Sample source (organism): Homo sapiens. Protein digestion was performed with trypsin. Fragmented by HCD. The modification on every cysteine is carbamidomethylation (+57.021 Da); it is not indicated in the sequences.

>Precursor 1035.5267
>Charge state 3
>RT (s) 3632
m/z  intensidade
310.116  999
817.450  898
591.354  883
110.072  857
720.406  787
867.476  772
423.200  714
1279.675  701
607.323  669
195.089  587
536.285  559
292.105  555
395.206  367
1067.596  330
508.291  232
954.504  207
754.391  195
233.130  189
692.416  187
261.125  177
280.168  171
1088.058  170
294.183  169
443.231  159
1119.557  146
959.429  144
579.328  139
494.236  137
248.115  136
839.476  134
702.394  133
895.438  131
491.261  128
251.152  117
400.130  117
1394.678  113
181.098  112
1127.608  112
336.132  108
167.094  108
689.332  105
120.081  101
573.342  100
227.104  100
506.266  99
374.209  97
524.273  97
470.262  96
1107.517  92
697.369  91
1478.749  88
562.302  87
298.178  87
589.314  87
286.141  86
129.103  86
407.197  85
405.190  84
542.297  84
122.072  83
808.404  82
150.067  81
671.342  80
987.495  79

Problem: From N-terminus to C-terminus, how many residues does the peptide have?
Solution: Residues: 27.

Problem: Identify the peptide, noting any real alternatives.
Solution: HGDILALFPYLSVHM[Oxidation]DPDIHPEPTVFK
Match confidence: firm
Close rivals: none

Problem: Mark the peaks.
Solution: 294.183 y2+; 591.354 y5+; 817.450 y7+; 954.504 y8+; 1067.596 y9+; 1279.675 y11+; 1119.557 y19++; 195.089 b2+; 310.116 b3+; 423.200 b4+; 536.285 b5+; 607.323 b6+; 720.406 b7+; 867.476 b8+; 129.103 y1-H2O+; 573.342 y5-H2O+; 292.105 b3-H2O+; 405.190 b4-H2O+; 589.314 b6-H2O+; 702.394 b7-H2O+; 167.094 a2+; 395.206 a4+; 508.291 a5+; 579.328 a6+; 692.416 a7+; 839.476 a8+; 227.104 int(PE); 233.130 int(PY-CO); 251.152 int(IH); 261.125 int(PY); 280.168 int(PTV-H2O); 286.141 int(GDI); 298.178 int(PTV); 374.209 int(PYL); 400.130 int(HM[Oxidation]D); 524.273 int(PEPTV); 671.342 int(PEPTVF); 689.332 int(PDIHPE); 697.369 int(PYLSVH); 110.072 imm(H); 120.081 imm(F)

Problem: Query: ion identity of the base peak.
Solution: At m/z 310.116 the ion is b3+, which denotes the first 3 residues (HGD), charge 1+.